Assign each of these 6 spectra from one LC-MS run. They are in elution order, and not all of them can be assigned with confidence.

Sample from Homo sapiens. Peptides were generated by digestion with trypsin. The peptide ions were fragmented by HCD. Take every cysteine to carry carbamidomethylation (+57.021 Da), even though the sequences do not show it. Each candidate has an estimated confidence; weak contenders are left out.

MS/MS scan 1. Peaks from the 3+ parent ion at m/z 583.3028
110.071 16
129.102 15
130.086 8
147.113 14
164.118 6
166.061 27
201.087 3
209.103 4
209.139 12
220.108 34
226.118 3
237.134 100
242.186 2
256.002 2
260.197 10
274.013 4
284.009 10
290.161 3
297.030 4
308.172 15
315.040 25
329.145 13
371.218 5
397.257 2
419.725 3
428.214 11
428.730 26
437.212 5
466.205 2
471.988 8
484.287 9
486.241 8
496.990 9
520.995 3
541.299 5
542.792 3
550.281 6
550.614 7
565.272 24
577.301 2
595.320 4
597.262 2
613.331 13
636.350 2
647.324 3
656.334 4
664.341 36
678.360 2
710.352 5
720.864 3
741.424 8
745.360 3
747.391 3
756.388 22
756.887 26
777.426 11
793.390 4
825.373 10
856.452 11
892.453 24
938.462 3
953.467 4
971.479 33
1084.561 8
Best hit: VHAEQVLN[+0.9840]DKESHIK
Confidence: 0.99
Modifications: deamidation on N8; Precursor error: -2.0 ppm; From protein: Melanoma inhibitory activity protein 2 (MIA2, Q96PC5); Order not fixed by the main ion series: none
Peak assignments:
- 110.07: imm. H
- 129.10: y1-H2O
- 130.09: y1-NH3
- 147.11: y1
- 201.09: int. AE
- 209.10: int. HA
- 209.14: a2
- 237.13: b2
- 242.19: y2-H2O
- 260.20: y2
- 290.16: b3-H2O
- 308.17: b3
- 329.15: int. AEQ
- 371.22: y6^2
- 397.26: y3
- 419.73: y7-H2O^2
- 428.21: int. AEQV
- 428.73: y7^2
- 437.21: b4
- 466.21: int. HAEQ
- 484.29: y4
- 486.24: y8^2
- 550.28: y14^3
- 550.61: y14^3+i
- 565.27: b5
- 577.30: precursor-H2O^3
- 595.32: y5-H2O
- 613.33: y5
- 636.35: a6
- 664.34: b6
- 720.86: y12^2
- 741.42: y6
- 756.39: y13^2
- 756.89: y13^2+i
- 777.43: b7
- 856.45: y7
- 892.45: b8
- 953.47: y8-H2O
- 971.48: y8
- 1084.56: y9

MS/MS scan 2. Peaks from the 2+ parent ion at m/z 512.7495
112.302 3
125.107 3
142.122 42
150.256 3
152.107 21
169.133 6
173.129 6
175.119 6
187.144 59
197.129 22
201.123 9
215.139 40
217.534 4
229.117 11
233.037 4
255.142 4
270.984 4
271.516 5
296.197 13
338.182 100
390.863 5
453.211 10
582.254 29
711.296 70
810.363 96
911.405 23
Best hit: LTVEEN[+0.9840]YR
Confidence: 0.99
Modifications: deamidation on N6; Precursor error: -2.8 ppm; Order not fixed by the main ion series: none
Peak assignments:
- 173.13: int. TV-CO
- 175.12: y1
- 187.14: a2
- 197.13: b2-H2O
- 201.12: int. TV
- 215.14: b2
- 229.12: int. VE
- 296.20: b3-H2O
- 338.18: y2
- 453.21: y3
- 582.25: y4
- 711.30: y5
- 810.36: y6
- 911.41: y7

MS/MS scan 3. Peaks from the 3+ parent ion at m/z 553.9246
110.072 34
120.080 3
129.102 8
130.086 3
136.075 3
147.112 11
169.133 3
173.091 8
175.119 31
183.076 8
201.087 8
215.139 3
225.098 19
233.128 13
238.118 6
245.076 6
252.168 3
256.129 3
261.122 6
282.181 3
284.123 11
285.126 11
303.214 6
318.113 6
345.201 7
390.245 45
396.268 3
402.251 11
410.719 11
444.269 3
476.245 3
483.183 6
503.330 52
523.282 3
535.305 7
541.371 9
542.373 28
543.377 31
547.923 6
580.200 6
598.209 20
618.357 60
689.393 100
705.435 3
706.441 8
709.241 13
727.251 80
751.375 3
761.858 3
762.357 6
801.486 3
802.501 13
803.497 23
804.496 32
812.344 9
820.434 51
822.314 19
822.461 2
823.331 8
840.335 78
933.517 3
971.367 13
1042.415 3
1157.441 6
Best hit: HSEQ[+0.9840]DELMADISKR
Confidence: 0.99
Modifications: deamidation on Q4; Precursor error: -3.0 ppm; From protein: Melanoma inhibitory activity protein 2 (MIA2, Q96PC5); Order not fixed by the main ion series: E3-Q4
Peak assignments:
- 110.07: imm. H
- 175.12: y1
- 225.10: b2
- 245.08: int. Q[+0.9840]D
- 252.17: y4^2
- 303.21: y2
- 318.11: int. MAD
- 345.20: y6^2
- 390.25: y3
- 410.72: y7^2
- 483.18: b4
- 503.33: y4
- 547.92: precursor-H2O^3
- 580.20: b5-H2O
- 598.21: b5
- 618.36: y5
- 689.39: y6
- 709.24: b6-H2O
- 727.25: b6
- 761.86: y13^2
- 762.36: y13^2+i
- 812.34: a7
- 820.43: y7
- 840.34: b7
- 933.52: y8
- 1042.42: b9
- 1157.44: b10

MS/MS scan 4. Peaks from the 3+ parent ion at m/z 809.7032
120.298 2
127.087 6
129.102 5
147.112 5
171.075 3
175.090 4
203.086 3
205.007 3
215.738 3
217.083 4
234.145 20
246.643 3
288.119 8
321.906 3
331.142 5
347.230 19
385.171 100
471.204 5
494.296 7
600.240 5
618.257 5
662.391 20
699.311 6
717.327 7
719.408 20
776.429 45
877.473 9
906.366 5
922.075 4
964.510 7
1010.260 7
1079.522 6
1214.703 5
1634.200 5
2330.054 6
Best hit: AMQGTEVGQTDQ[+0.9840]TDSTGGPAFLSK
Confidence: 0.50
Runners-up: AMQGTEVGQ[+0.9840]TDQTDSTGGPAFLSK (confidence 0.45)
From protein: Transport and Golgi organization protein 1 homolog (MIA3, Q5JRA6)
Peak assignments, assuming the first:
- 129.10: y1-H2O
- 147.11: y1
- 175.09: a2
- 203.09: b2
- 217.08: int. TD
- 234.15: y2
- 288.12: int. GTE
- 331.14: b3
- 347.23: y3
- 471.20: b5-H2O
- 494.30: y4
- 600.24: b6-H2O
- 618.26: b6
- 662.39: y6
- 699.31: b7-H2O
- 717.33: b7
- 719.41: y7
- 776.43: y8
- 877.47: y9
- 964.51: y10
- 1079.52: y11

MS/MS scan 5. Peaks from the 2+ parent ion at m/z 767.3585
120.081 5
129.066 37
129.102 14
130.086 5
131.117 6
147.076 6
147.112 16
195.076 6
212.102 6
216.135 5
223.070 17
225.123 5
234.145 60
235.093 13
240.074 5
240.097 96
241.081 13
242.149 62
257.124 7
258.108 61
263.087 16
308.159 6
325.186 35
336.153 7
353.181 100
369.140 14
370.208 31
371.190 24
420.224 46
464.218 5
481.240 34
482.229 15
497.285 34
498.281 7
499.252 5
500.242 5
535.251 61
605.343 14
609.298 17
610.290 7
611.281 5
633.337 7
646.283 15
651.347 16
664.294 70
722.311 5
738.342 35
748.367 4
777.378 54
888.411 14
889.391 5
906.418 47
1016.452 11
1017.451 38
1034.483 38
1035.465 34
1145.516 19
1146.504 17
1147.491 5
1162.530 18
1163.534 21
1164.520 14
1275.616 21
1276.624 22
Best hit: EQLQQEIEDWSK via the M+1 peak
Confidence: 0.90
Modifications: none; From protein: Transport and Golgi organization protein 1 homolog (MIA3, Q5JRA6); Order not fixed by the main ion series: E1-Q2
Peak assignments:
- 129.10: y1-H2O
- 130.09: y1-NH3
- 147.11: y1
- 216.14: y2-H2O
- 234.15: y2
- 240.10: b2-H2O
- 241.08: b2-NH3
- 242.15: int. QL
- 257.12: int. QQ
- 258.11: b2
- 353.18: b3-H2O
- 370.21: int. QLQ
- 371.19: b3
- 420.22: y3
- 481.24: b4-H2O
- 482.23: b4-NH3
- 499.25: b4
- 535.25: y4
- 609.30: b5-H2O
- 610.29: b5-NH3
- 646.28: y5-H2O
- 664.29: y5
- 738.34: b6-H2O
- 777.38: y6
- 888.41: y7-H2O
- 889.39: y7-NH3
- 906.42: y7
- 1017.45: y8-NH3
- 1034.48: y8
- 1145.52: y9-NH3
- 1162.53: y9
- 1163.53: y9+i
- 1275.62: y10
- 1276.62: y10+i

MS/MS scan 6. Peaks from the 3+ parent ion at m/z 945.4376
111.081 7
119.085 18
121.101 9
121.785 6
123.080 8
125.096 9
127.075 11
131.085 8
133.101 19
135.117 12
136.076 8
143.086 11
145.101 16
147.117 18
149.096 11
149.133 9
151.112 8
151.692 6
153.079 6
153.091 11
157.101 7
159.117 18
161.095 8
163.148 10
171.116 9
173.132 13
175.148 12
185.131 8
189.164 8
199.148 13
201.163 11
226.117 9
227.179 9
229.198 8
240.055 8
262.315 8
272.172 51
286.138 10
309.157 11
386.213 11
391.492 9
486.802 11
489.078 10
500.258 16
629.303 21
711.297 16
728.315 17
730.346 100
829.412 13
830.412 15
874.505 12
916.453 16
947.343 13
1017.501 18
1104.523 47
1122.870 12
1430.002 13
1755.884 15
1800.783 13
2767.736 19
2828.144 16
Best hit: VADVNDNPPNFPQASYSTSVTENNPR via the M+1 peak
Confidence: 0.90
Modifications: none; From protein: Protocadherin gamma-A5 (PCDHGA5, Q9Y5G8); Order not fixed by the main ion series: V1-D3, V4-N7, P8-Y16, P25-R26
Peak assignments:
- 136.08: imm. Y
- 272.17: y2
- 286.14: b3
- 309.16: int. NPP
- 386.21: y3
- 500.26: y4
- 629.30: y5
- 711.30: b7-NH3
- 728.32: b7
- 730.35: y6
- 829.41: y7
- 830.41: y7+i
- 916.45: y8
- 1017.50: y9
- 1104.52: y10